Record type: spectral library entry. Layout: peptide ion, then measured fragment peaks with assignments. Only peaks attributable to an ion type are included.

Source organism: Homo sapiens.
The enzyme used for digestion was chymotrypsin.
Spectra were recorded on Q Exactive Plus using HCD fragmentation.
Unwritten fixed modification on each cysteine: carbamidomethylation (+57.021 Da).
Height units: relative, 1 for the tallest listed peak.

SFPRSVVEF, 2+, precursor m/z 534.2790
102.055;0.10 = E immonium
120.081;0.71 = F immonium
166.086;0.68 = y1
201.123;0.06 = internal VE-CO
207.112;1.00 = a2
229.117;0.06 = internal VE
235.107;0.12 = b2
254.161;0.02 = internal PR
277.117;0.48 = y2-H2O
295.129;0.04 = y2
417.225;0.01 = y7 2+
440.262;0.06 = internal PRSV
488.259;0.02 = b4
539.329;0.15 = internal PRSVV
575.289;0.03 = b5
646.367;0.09 = a6
668.371;0.29 = internal PRSVVE
674.360;0.19 = b6
736.398;0.02 = y6
745.433;0.26 = a7
773.427;0.38 = b7
815.441;0.06 = y7-H2O
816.425;0.03 = y7-NH3
833.449;0.62 = y7
874.476;0.14 = a8
902.470;0.38 = b8
Conf.: 99%

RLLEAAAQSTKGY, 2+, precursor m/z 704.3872
101.071;0.10 = Q immonium
129.112;0.10 = a1
136.076;0.11 = Y immonium
182.081;0.16 = y1
317.182;0.07 = internal STK
363.220;0.14 = b7 2+
367.198;0.47 = y3
427.250;0.09 = b8 2+
461.761;0.15 = b9-H2O 2+
468.245;0.14 = y4
555.277;0.13 = y5
583.354;0.12 = b5
604.842;0.40 = b12-H2O 2+
613.846;0.57 = b12 2+
654.394;0.34 = b6
695.373;0.28 = precursor-H2O 2+
695.864;0.31 = precursor-NH3 2+
725.430;0.42 = b7
825.489;0.11 = a8
853.489;0.61 = b8
912.526;0.13 = a9
922.505;0.09 = b9-H2O
940.517;0.39 = b9
1013.570;0.32 = a10
1041.569;1.00 = b10
Conf.: 90%

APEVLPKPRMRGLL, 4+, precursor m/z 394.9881
104.053;0.08 = M immonium
132.101;0.07 = y1
141.102;0.06 = a2
169.097;0.04 = b2
326.170;0.23 = internal PEV
356.554;0.08 = y9 3+
377.229;0.77 = y13 4+
377.480;0.60 = y13 4+ isotope
421.754;0.42 = y7 2+
439.254;0.05 = internal PEVL
485.801;0.10 = y8 2+
502.636;0.41 = y13 3+
502.970;0.43 = y13 3+ isotope
525.812;0.09 = y9-NH3 2+
534.328;1.00 = y9 2+
590.870;0.39 = y10 2+
640.404;0.72 = y11 2+
695.917;0.05 = y12-H2O 2+
696.416;0.07 = y12-NH3 2+
704.924;0.69 = y12 2+
825.470;0.04 = y7-NH3
Conf.: 99%

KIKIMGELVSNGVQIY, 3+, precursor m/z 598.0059
101.071;0.47 = Q immonium
102.055;0.22 = E immonium
104.053;0.29 = M immonium
136.075;0.72 = Y immonium
182.081;1.00 = y1
242.186;0.11 = b2
259.102;0.13 = internal SNG
295.165;0.43 = y2
358.172;0.12 = internal VSNG
405.212;0.10 = y3-H2O
579.317;0.10 = y5
607.353;0.19 = b11 2+
626.851;0.24 = b12-H2O 2+
635.862;0.78 = b12 2+
685.394;0.24 = b13 2+
749.418;0.18 = b14 2+
800.464;0.12 = b7
913.543;0.16 = b8
1012.610;0.20 = b9
1369.765;0.11 = b13
Conf.: 99%

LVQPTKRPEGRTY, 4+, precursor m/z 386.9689
101.071;0.03 = Q immonium
136.076;0.14 = Y immonium
182.081;0.07 = y1
185.164;0.07 = a2
200.139;0.04 = internal VQ-CO
228.134;0.13 = internal VQ
402.219;0.09 = y10 3+
439.231;0.34 = y3
439.726;0.04 = y7 2+
496.253;0.03 = y4
503.773;0.05 = y8 2+
554.299;0.13 = y9 2+
593.823;0.07 = y10-H2O 2+
594.313;0.08 = y10-NH3 2+
602.825;1.00 = y10 2+
666.854;0.03 = y11 2+
722.342;0.03 = y6
Conf.: 99%

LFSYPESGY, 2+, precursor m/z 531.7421
102.055;0.08 = E immonium
120.081;0.43 = F immonium
136.075;0.80 = Y immonium
145.060;0.06 = internal SG
182.081;1.00 = y1
199.107;0.17 = internal PE-CO
223.109;0.06 = internal SY-CO
227.102;0.39 = internal PE
233.164;0.37 = a2
235.107;0.04 = internal FS
239.102;0.47 = y2
251.101;0.03 = internal SY
261.159;0.34 = b2
296.123;0.11 = internal PES-H2O
314.134;0.22 = internal PES
326.135;0.13 = y3
330.180;0.33 = b3-H2O
348.191;0.23 = b3
371.153;0.07 = internal PESG
390.164;0.03 = internal YPE
483.260;0.05 = a4
493.243;0.08 = b4-H2O
511.255;0.03 = b4
534.218;0.12 = y5-H2O
552.229;0.36 = y5
Conf.: 99%